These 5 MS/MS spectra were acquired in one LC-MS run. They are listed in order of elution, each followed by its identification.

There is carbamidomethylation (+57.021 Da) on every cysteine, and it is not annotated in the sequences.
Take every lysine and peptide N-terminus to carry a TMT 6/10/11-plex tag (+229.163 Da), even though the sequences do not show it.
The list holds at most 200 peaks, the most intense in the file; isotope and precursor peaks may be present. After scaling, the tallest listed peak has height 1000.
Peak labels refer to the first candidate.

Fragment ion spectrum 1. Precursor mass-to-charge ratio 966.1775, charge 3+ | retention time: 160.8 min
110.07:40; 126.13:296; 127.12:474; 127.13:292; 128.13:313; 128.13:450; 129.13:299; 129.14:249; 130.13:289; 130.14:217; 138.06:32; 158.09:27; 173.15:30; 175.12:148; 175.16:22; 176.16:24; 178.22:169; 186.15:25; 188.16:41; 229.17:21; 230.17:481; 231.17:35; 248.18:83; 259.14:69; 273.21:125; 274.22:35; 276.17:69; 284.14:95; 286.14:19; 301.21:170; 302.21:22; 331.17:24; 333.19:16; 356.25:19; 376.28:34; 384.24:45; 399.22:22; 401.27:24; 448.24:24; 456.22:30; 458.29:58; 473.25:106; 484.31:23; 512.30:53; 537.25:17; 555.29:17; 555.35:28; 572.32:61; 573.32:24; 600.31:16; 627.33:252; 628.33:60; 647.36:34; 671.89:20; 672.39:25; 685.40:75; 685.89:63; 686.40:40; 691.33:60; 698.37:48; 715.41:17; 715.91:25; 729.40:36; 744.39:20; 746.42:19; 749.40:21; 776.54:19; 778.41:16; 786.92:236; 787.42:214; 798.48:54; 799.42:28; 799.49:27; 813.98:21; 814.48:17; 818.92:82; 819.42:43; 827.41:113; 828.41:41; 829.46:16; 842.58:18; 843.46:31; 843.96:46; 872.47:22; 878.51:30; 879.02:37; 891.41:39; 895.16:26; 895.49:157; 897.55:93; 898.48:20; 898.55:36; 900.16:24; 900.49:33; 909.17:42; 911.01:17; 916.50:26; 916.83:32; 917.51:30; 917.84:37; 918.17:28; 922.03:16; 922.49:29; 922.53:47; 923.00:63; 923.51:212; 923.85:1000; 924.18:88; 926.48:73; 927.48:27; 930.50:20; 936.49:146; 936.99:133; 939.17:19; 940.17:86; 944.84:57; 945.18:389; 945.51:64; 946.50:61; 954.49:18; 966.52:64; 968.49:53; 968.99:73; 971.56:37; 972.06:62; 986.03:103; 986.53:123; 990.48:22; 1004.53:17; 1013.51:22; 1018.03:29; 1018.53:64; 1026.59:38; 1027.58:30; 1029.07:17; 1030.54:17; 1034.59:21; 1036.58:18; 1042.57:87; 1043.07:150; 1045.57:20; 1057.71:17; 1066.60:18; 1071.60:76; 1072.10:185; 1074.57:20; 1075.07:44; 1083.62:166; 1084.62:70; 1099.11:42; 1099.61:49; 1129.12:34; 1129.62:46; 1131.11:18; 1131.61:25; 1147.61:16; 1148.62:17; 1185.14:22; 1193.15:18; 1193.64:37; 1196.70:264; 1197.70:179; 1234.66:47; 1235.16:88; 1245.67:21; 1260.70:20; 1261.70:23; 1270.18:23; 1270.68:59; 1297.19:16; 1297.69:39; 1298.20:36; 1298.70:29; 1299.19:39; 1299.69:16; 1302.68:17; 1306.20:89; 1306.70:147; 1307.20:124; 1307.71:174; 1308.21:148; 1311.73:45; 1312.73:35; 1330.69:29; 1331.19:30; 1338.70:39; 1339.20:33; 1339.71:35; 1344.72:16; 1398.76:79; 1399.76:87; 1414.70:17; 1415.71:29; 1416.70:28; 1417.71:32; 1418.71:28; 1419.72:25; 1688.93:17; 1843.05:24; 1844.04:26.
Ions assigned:
- y1 +R, 175.12
- y2 +T, 276.17
- y5 +GGM[Oxidation], 537.25
- y7 +LV, 749.40
- y11, 1147.61
- y12 +I, 1260.70
- b1 +A, 301.21
- b2 +M[Oxidation], 448.24
- b4 +QD, 691.33
- b6 +AE, 891.41
- b7 +V, 990.48
- b11²⁺, 818.92
- b14²⁺ +IGE, 968.49
- b15²⁺ +V, 1018.03
- b16²⁺ +I, 1074.57
- b17²⁺ +L, 1131.11
- y1-NH3, 158.09
- y2-NH3, 259.14
- y5-CH4SO, 473.25
- y6-CH4SO, 572.32
- y7-CH4SO, 685.40
- y8-CH4SO, 798.48
- y9-CH4SO, 897.55
- y10-CH4SO, 1026.59
- y11-CH4SO, 1083.62
- y12-CH4SO, 1196.70
- y13-CH4SO, 1311.73
- y14-CH4SO, 1398.76
- y16-CH4SO, 1843.05
- b2-CH4SO, 384.24
- b3-CH4SO, 512.30
- b4-CH4SO, 627.33
- b5-CH4SO, 698.37
- b6-CH4SO, 827.41
- b7-CH4SO, 926.48
- b8-CH4SO, 1013.51
- b21-NH3²⁺, 1302.68
- a1, 273.21
- precursor-CH4SO³⁺, 944.84
- cleaved tag, 230.17
- reporter, 126.13
- reporter, 127.12
- reporter, 127.13
- reporter, 128.13
- reporter, 128.13
- reporter, 129.13
- reporter, 129.14
- reporter, 130.13
- reporter, 130.14
- cleaved tag+i, 231.17
- b1+i, 302.21
- y6-CH4SO+i, 573.32
- b4-CH4SO+i, 628.33
- y7-CH4SO+i, 686.40
- y8-CH4SO+i, 799.49
- b11²⁺+i, 819.42
- b6-CH4SO+i, 828.41
- y9-CH4SO+i, 898.55
- b7-CH4SO+i, 927.48
- b14²⁺+i, 968.99
- b15²⁺+i, 1018.53
- b16²⁺+i, 1075.07
- y11-CH4SO+i, 1084.62
- b17²⁺+i, 1131.61
- y11+i, 1148.62
- y12-CH4SO+i, 1197.70
- y12+i, 1261.70
- y13-CH4SO+i, 1312.73
- y14-CH4SO+i, 1399.76
- y16-CH4SO+i, 1844.04
Candidate: AM[Oxidation]QDAEVSKSDIGEVILVGGM[Oxidation]TR
Probability correct: 0.90
Mods: oxidation on M2 and oxidation on M21 | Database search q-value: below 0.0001 | Measured neutral mass: 2895.511 Da

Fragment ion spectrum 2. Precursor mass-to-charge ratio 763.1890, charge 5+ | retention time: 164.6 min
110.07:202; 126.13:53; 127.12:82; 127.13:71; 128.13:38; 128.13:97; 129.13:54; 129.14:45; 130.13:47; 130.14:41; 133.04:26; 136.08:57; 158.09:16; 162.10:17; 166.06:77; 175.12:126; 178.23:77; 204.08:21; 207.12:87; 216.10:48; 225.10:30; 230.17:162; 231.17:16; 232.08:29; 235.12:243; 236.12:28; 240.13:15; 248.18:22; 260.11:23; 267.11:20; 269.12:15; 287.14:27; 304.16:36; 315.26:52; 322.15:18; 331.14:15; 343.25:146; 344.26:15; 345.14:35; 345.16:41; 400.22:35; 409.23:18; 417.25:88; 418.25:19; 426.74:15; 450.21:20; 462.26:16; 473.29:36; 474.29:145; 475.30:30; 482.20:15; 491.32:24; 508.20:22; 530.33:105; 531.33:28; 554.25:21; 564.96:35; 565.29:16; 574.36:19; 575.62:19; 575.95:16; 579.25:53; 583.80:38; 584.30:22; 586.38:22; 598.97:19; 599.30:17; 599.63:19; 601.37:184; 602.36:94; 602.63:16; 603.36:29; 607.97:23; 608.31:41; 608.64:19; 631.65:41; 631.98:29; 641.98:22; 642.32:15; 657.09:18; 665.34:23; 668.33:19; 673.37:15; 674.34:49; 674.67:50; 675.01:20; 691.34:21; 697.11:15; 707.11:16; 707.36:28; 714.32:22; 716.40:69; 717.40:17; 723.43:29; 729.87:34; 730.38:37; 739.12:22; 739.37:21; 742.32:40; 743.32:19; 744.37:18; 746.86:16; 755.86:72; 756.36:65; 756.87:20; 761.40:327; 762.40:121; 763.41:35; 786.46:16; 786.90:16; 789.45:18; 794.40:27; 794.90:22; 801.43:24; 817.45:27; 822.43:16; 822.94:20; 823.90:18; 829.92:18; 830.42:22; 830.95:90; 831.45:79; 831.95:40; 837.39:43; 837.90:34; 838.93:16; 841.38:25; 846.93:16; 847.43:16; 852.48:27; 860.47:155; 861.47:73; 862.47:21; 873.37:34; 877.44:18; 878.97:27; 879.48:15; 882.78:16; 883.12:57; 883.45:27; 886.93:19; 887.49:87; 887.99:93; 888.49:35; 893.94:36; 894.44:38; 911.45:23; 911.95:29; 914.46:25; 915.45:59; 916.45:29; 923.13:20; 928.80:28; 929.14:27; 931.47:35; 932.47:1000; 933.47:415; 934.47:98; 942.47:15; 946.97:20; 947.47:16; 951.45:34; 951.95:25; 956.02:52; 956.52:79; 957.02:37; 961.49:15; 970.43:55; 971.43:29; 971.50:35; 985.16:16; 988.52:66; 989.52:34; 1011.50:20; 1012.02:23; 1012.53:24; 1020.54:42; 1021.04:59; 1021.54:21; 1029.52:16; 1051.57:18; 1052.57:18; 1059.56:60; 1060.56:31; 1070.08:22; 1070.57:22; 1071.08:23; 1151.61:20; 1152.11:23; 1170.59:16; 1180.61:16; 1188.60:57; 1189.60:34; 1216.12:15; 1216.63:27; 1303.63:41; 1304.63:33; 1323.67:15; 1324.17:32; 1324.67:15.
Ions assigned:
- y1 +R, 175.12
- y2 +E, 304.16
- y3 +I, 417.25
- y4 +I, 530.33
- y5 +A, 601.37
- y6 +C, 761.40
- y7 +V, 860.47
- y8 +Q, 988.52
- y9 +A, 1059.56
- y10 +E, 1188.60
- y11 +D, 1303.63
- y12²⁺ +K, 830.95
- y13²⁺ +L, 887.49
- y14²⁺ +H, 956.02
- y15²⁺ +E, 1020.54
- y16²⁺ +V, 1070.08
- y17²⁺ +Y, 1151.61
- y18²⁺ +E, 1216.12
- y20²⁺ +SQ, 1323.67
- y20³⁺, 882.78
- b1 +I, 343.25
- b2 +M, 474.29
- b3 +Q, 602.36
- b4 +N, 716.40
- b5 +T, 817.45
- b6 +D, 932.47
- b7 +P, 1029.52
- b8²⁺ +H, 583.80
- b10²⁺ +SQ, 691.34
- b11²⁺ +E, 755.86
- b12²⁺ +Y, 837.39
- b13²⁺ +V, 886.93
- b14²⁺ +E, 951.45
- y1-NH3, 158.09
- y2-NH3, 287.14
- y3-NH3, 400.22
- y6-NH3, 744.37
- y8-NH3, 971.50
- y10-H2O, 1170.59
- y12-NH3²⁺, 822.43
- y13-NH3²⁺, 878.97
- y15-NH3²⁺, 1012.02
- b6-H2O, 914.46
- b6-NH3, 915.45
- b11-H2O²⁺, 746.86
- a1, 315.26
- a3, 574.36
- a5, 789.45
- int CA-CO, 204.08
- int PH-CO, 207.12
- int NT, 216.10
- int HS, 225.10
- int CA, 232.08
- int PH, 235.12
- int MQ, 260.11
- int EH, 267.11
- int PHS, 322.15
- int VCA, 331.14
- int SQE, 345.14
- int CAI, 345.16
- int PHSQ, 450.21
- int KD, 473.29
- int HSQE, 482.20
- int SQEY, 508.20
- int PHSQE, 579.25
- int LKD, 586.38
- int KDEA, 673.37
- int HLKD, 723.43
- int PHSQEY, 742.32
- imm H, 110.07
- imm C(cam), 133.04
- imm Y, 136.08
- cleaved tag, 230.17
- reporter, 126.13
- reporter, 127.12
- reporter, 127.13
- reporter, 128.13
- reporter, 128.13
- reporter, 129.13
- reporter, 129.14
- reporter, 130.13
- reporter, 130.14
- cleaved tag+i, 231.17
- int PH+i, 236.12
- b1+i, 344.26
- y3+i, 418.25
- b2+i, 475.30
- y4+i, 531.33
- b8²⁺+i, 584.30
- b3+i, 603.36
- b4+i, 717.40
- int PHSQEY+i, 743.32
- b11²⁺+i, 756.36
- b11²⁺+2i, 756.87
- y6+i, 762.40
- y6+2i, 763.41
- y12-NH3²⁺+i, 822.94
- y12²⁺+i, 831.45
- y12²⁺+2i, 831.95
- b12²⁺+i, 837.90
- y7+i, 861.47
- y7+2i, 862.47
- y13-NH3²⁺+i, 879.48
- y13²⁺+i, 887.99
- y13²⁺+2i, 888.49
- b6-NH3+i, 916.45
- b6+i, 933.47
- b6+2i, 934.47
- b14²⁺+i, 951.95
- y14²⁺+i, 956.52
- y14²⁺+2i, 957.02
- y8+i, 989.52
- y15-NH3²⁺+i, 1012.53
- y15²⁺+i, 1021.04
- y15²⁺+2i, 1021.54
- y9+i, 1060.56
- y16²⁺+i, 1070.57
- y16²⁺+2i, 1071.08
- y17²⁺+i, 1152.11
- y10+i, 1189.60
- y18²⁺+i, 1216.63
- y11+i, 1304.63
- y20²⁺+i, 1324.17
- y20²⁺+2i, 1324.67
Candidate: IMQNTDPHSQEYVEHLKDEAQVCAIIER
Probability correct: 0.99
Mods: only the fixed ones | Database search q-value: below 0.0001 | Measured neutral mass: 3810.909 Da

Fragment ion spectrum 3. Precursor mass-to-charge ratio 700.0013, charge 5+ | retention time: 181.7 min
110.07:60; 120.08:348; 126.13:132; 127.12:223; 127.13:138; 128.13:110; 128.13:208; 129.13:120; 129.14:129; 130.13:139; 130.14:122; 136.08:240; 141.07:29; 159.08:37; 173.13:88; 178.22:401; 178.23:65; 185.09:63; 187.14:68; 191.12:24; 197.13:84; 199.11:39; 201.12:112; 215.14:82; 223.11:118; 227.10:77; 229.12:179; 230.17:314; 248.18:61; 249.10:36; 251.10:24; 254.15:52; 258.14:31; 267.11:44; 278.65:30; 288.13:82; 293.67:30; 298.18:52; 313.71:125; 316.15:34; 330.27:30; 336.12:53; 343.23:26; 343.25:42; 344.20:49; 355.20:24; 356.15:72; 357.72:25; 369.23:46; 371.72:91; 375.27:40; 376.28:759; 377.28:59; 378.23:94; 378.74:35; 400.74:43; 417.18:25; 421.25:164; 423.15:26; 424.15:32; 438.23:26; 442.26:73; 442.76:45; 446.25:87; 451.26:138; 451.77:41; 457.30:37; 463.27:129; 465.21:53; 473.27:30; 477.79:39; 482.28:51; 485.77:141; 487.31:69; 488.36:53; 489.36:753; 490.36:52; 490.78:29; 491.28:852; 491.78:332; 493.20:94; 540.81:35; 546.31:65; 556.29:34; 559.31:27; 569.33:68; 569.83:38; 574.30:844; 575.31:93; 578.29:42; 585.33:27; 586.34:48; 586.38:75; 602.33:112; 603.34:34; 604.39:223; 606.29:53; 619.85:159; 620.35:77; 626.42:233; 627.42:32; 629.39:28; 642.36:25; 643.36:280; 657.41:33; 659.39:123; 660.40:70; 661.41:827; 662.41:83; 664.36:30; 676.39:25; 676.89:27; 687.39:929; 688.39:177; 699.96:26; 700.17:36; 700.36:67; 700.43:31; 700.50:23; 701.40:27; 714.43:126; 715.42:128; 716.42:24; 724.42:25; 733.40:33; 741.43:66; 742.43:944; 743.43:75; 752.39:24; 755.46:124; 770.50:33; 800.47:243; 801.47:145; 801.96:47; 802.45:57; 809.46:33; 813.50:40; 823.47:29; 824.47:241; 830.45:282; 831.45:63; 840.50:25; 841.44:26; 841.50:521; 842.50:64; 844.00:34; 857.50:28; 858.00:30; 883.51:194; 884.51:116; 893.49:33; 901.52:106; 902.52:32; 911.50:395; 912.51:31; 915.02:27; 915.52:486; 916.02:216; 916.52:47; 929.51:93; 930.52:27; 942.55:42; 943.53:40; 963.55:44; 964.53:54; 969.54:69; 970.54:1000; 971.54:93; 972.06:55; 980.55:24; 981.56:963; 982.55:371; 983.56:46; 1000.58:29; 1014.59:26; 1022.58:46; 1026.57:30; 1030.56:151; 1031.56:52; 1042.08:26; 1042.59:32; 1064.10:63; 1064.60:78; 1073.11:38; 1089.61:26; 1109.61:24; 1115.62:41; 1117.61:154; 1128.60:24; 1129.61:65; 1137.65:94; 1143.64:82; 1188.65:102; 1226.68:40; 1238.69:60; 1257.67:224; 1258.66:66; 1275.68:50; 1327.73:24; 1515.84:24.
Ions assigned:
- y1 +K, 376.28
- y2 +I, 489.36
- y3 +H, 626.42
- y3²⁺, 313.71
- y4 +E, 755.46
- y4²⁺, 378.23
- y6 +PE, 981.56
- y6²⁺, 491.28
- y7²⁺ +V, 540.81
- y8 +G, 1137.65
- y8²⁺, 569.33
- y9 +T, 1238.69
- y9²⁺, 619.85
- y10²⁺ +L, 676.39
- y10³⁺, 451.26
- b2 +DT, 446.25
- b3 +Q, 574.30
- b4 +L, 687.39
- b5 +I, 800.47
- b6 +T, 901.52
- b8 +VD, 1115.62
- b12²⁺, 915.52
- b13²⁺ +I, 972.06
- b14²⁺ +T, 1022.58
- b15²⁺ +T, 1073.11
- y4-H2O²⁺, 369.23
- y6-H2O, 963.55
- y6-NH3, 964.53
- y6-H2O²⁺, 482.28
- b3-H2O, 556.29
- b6-H2O, 883.51
- b15-H2O²⁺, 1064.10
- a3, 546.31
- a4, 659.39
- int TG-H2O, 141.07
- int TG, 159.08
- int TV-CO, 173.13
- int IT-CO, 187.14
- int VP, 197.13
- int PE-CO, 199.11
- int TV, 201.12
- int IT, 215.14
- int PE, 227.10
- int LD, 229.12
- int EH-H2O, 249.10
- int GVP, 254.15
- int TGV, 258.14
- int EH, 267.11
- int TVD, 316.15
- int TGVP, 355.20
- int PEE, 356.15
- int EK, 487.31
- int PEEH, 493.20
- int KLD, 586.38
- int DEK, 602.33
- int PEEHI, 606.29
- int VDEK, 701.40
- int DEKL, 715.42
- imm H, 110.07
- cleaved tag, 230.17
- reporter, 126.13
- reporter, 127.12
- reporter, 127.13
- reporter, 128.13
- reporter, 128.13
- reporter, 129.13
- reporter, 129.14
- reporter, 130.13
- reporter, 130.14
- y1+i, 377.28
- y4²⁺+i, 378.74
- y2+i, 490.36
- y6²⁺+i, 491.78
- y8²⁺+i, 569.83
- b3+i, 575.31
- int DEK+i, 603.34
- y9²⁺+i, 620.35
- y3+i, 627.42
- y10²⁺+i, 676.89
- b4+i, 688.39
- int DEKL+i, 716.42
- b6-H2O+i, 884.51
- b6+i, 902.52
- b12²⁺+i, 916.02
- b12²⁺+2i, 916.52
- y6+i, 982.55
- y6+2i, 983.56
- b15-H2O²⁺+i, 1064.60
Candidate: DTQLITVDEKLDITTLTGVPEEHIK
Probability correct: 0.99
Mods: only the fixed ones | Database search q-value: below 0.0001 | Measured neutral mass: 3494.970 Da
Likely interfering peptide: LNEGVVEFASYGDLK (3+, m/z 700.39): b2 457.30, b3 586.34, y3 604.39, b4 643.36, y4 661.41, b5 742.43, y5 824.47, b6 841.50, y6 911.50, b7 970.54, b8 1117.61, y8 1129.61, b9 1188.65, y9 1258.66, b10 1275.68

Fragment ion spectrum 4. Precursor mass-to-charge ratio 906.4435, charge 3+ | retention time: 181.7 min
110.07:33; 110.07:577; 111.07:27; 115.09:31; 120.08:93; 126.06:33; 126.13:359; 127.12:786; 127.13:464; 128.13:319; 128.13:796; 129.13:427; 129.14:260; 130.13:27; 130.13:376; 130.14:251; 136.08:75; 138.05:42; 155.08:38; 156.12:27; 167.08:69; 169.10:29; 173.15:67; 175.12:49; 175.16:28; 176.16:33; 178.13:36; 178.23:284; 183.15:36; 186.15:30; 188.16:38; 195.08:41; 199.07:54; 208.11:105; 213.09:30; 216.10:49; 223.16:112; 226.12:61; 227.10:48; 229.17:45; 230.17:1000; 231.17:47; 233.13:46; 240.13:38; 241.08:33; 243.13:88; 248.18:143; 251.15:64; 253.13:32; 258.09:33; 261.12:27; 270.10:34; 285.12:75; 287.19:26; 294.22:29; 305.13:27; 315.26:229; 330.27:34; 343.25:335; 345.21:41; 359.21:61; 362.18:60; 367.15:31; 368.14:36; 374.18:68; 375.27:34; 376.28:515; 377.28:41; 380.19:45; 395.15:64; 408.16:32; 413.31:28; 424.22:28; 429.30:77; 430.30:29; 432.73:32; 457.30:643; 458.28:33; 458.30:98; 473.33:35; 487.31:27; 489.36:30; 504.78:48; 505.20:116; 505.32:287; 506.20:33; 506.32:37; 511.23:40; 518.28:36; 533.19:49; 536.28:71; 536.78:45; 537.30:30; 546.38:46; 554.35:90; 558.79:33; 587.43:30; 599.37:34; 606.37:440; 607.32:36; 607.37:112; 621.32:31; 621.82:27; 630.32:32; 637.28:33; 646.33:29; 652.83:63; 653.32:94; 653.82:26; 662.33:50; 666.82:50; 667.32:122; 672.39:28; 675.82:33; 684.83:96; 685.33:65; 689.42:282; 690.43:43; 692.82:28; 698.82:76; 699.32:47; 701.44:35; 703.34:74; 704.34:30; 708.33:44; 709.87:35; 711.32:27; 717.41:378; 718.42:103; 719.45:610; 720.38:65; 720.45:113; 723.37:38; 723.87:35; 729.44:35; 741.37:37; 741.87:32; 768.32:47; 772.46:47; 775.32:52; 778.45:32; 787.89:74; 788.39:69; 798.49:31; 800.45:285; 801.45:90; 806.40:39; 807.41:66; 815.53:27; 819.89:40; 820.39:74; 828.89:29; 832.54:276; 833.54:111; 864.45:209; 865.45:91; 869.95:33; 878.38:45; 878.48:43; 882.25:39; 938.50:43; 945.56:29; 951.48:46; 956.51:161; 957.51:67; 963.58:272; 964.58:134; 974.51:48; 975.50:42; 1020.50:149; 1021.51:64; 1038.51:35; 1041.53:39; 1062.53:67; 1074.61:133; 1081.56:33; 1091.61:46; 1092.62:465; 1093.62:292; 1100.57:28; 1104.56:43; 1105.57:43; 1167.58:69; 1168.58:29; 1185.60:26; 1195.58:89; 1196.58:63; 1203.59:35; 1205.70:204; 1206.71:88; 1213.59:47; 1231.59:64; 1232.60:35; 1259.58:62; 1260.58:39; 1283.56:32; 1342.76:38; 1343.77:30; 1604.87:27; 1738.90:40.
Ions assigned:
- y1 +K, 376.28
- y2 +E, 505.32
- y3 +T, 606.37
- y4 +L, 719.45
- y5 +I, 832.54
- y6 +M, 963.58
- y7 +E, 1092.62
- y8 +I, 1205.70
- y9 +H, 1342.76
- b1 +I, 343.25
- b2 +N, 457.30
- b3 +P, 554.35
- b4 +Y, 717.41
- b5 +M[Oxidation], 864.45
- b6 +S, 951.48
- y2-H2O, 487.31
- y4-H2O, 701.44
- y6-H2O, 945.56
- y7-H2O, 1074.61
- b5-CH4SO, 800.45
- b7-H3PO4, 1020.50
- b12-H3PO4²⁺, 828.89
- a1, 315.26
- a2, 429.30
- a4, 689.42
- int HI-CO, 223.16
- int PY-CO, 233.13
- int IE, 243.13
- int HI, 251.15
- int PC, 258.09
- int PY, 261.12
- int HIE-H2O, 362.18
- int IEM, 374.18
- int HIE, 380.19
- int PCH, 395.15
- int PYM[Oxidation], 408.16
- int HIEM, 511.23
- int PCHIE, 637.28
- int PCHIEM, 768.32
- imm H, 110.07
- imm Y, 136.08
- cleaved tag, 230.17
- reporter, 126.13
- reporter, 127.12
- reporter, 127.13
- reporter, 128.13
- reporter, 128.13
- reporter, 129.13
- reporter, 129.14
- reporter, 130.13
- reporter, 130.13
- reporter, 130.14
- imm H+i, 111.07
- cleaved tag+i, 231.17
- y1+i, 377.28
- a2+i, 430.30
- b2+i, 458.30
- y2+i, 506.32
- y3+i, 607.37
- a4+i, 690.43
- b4+i, 718.42
- y4+i, 720.45
- b5-CH4SO+i, 801.45
- y5+i, 833.54
- b5+i, 865.45
- y6+i, 964.58
- b7-H3PO4+i, 1021.51
- y7+i, 1093.62
- y8+i, 1206.71
Candidate: INPYM[Oxidation]SS[Phospho]PCHIEMILTEK
Probability correct: 0.95
Mods: oxidation on M5 and phosphorylation on S7 | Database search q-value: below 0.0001 | Measured neutral mass: 2716.309 Da

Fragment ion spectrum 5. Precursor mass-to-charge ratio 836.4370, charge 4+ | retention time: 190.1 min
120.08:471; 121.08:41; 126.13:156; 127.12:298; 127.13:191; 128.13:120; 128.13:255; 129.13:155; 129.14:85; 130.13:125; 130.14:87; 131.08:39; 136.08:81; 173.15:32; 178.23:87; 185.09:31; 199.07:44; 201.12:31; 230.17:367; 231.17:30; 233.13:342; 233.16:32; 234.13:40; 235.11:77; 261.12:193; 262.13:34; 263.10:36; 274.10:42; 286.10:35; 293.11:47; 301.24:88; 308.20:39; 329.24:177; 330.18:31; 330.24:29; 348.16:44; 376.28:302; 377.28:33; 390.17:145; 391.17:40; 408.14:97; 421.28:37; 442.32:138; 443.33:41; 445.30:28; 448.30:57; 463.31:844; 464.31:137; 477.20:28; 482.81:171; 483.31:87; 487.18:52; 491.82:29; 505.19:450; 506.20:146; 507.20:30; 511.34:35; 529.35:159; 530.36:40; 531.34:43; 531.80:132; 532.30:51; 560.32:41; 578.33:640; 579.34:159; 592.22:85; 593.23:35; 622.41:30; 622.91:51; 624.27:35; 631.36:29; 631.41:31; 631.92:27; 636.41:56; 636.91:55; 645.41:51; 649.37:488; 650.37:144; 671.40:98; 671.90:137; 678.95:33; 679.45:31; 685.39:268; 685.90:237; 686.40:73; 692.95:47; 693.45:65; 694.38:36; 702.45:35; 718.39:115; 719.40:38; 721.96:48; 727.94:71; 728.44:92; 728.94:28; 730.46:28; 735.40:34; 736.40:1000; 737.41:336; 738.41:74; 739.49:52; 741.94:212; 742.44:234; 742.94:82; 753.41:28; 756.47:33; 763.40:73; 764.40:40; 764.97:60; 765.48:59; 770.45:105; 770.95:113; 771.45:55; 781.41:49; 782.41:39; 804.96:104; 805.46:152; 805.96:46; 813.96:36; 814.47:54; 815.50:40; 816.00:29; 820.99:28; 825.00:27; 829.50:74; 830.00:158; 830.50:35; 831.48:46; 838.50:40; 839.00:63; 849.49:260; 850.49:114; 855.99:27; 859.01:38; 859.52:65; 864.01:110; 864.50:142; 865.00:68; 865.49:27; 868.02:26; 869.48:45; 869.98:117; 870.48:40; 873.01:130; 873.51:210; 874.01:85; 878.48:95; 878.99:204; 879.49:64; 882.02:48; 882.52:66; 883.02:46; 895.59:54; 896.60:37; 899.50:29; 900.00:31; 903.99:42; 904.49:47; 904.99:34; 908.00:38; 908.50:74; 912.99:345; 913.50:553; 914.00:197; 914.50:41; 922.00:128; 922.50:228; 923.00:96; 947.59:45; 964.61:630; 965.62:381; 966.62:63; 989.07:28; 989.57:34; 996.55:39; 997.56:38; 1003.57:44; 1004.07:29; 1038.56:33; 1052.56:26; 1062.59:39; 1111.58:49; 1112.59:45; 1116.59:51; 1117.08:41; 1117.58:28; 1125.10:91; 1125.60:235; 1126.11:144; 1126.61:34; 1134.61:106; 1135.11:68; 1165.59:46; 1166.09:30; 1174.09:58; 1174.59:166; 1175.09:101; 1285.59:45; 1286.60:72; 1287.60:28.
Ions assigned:
- y1 +K, 376.28
- y2 +S, 463.31
- y3 +D, 578.33
- y4 +A, 649.37
- y5 +S, 736.40
- y6 +L, 849.49
- y7 +F, 996.55
- y8 +D, 1111.58
- b1 +V, 329.24
- b2 +L, 442.32
- b3 +S, 529.35
- b5 +PL, 739.49
- b6 +R, 895.59
- b6²⁺, 448.30
- b7 +S[Phospho], 1062.59
- b7²⁺, 531.80
- b10²⁺ +PPL, 685.39
- b11²⁺ +L, 741.94
- b12²⁺ +G, 770.45
- b13²⁺ +S, 813.96
- b14²⁺ +E, 878.48
- b15²⁺ +S, 922.00
- b19²⁺, 1174.09
- y2-H2O, 445.30
- y3-H2O, 560.32
- y4-H2O, 631.36
- y5-H2O, 718.39
- y6-H2O, 831.48
- b3-H2O, 511.34
- b7-H3PO4, 964.61
- b7-H3PO4²⁺, 482.81
- b8-H3PO4²⁺, 531.34
- b10-H3PO4²⁺, 636.41
- b11-H3PO4²⁺, 692.95
- b13-H3PO4²⁺, 764.97
- b13-H2O²⁺, 804.96
- b14-H3PO4²⁺, 829.50
- b14-H2O²⁺, 869.48
- b15-H3PO4²⁺, 873.01
- b15-H2O²⁺, 912.99
- b15-NH3²⁺, 913.50
- b19-H3PO4²⁺, 1125.10
- b19-NH3²⁺, 1165.59
- a1, 301.24
- int SP, 185.09
- int LS, 201.12
- int PY-CO, 233.13
- int DF-CO, 235.11
- int PY, 261.12
- int DF, 263.10
- int GSE, 274.10
- int YE, 293.11
- int PPL, 308.20
- int SPY, 348.16
- int PYE, 390.17
- int YED, 408.14
- int PPLL, 421.28
- int ESPY, 477.20
- int PYED, 505.19
- imm F, 120.08
- imm Y, 136.08
- cleaved tag, 230.17
- reporter, 126.13
- reporter, 127.12
- reporter, 127.13
- reporter, 128.13
- reporter, 128.13
- reporter, 129.13
- reporter, 129.14
- reporter, 130.13
- reporter, 130.14
- imm F+i, 121.08
- cleaved tag+i, 231.17
- int PY-CO+i, 234.13
- int PY+i, 262.13
- b1+i, 330.24
- y1+i, 377.28
- int PYE+i, 391.17
- b2+i, 443.33
- y2+i, 464.31
- b7-H3PO4²⁺+i, 483.31
- int PYED+i, 506.20
- int PYED+2i, 507.20
- b3+i, 530.36
- b7²⁺+i, 532.30
- y3+i, 579.34
- b10-H3PO4²⁺+i, 636.91
- y4+i, 650.37
- b10²⁺+i, 685.90
- b10²⁺+2i, 686.40
- b11-H3PO4²⁺+i, 693.45
- y5-H2O+i, 719.40
- y5+i, 737.41
- y5+2i, 738.41
- b11²⁺+i, 742.44
- b11²⁺+2i, 742.94
- b13-H3PO4²⁺+i, 765.48
- b12²⁺+i, 770.95
- b12²⁺+2i, 771.45
- b13-H2O²⁺+i, 805.46
- b13-H2O²⁺+2i, 805.96
- b13²⁺+i, 814.47
- y6+i, 850.49
- b15-H3PO4²⁺+i, 873.51
- b15-H3PO4²⁺+2i, 874.01
- b6+i, 896.60
- b15-NH3²⁺+i, 914.00
- b15-NH3²⁺+2i, 914.50
- b15²⁺+i, 922.50
- b15²⁺+2i, 923.00
- b7-H3PO4+i, 965.62
- b7-H3PO4+2i, 966.62
- y7+i, 997.56
- y8+i, 1112.59
- b19-H3PO4²⁺+i, 1125.60
- b19-H3PO4²⁺+2i, 1126.11
- b19-H3PO4²⁺+3i, 1126.61
- b19-NH3²⁺+i, 1166.09
Candidate: VLSPLRS[Phospho]PPLLGSESPYEDFLSADSK
Probability correct: 0.99
Mods: phosphorylation on S7 | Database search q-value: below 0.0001 | Measured neutral mass: 3341.719 Da

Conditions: Sample source (organism): Mus musculus. Cleaved with trypsin. The mass spectrometer used was Orbitrap Fusion Lumos, with HCD as the fragmentation method.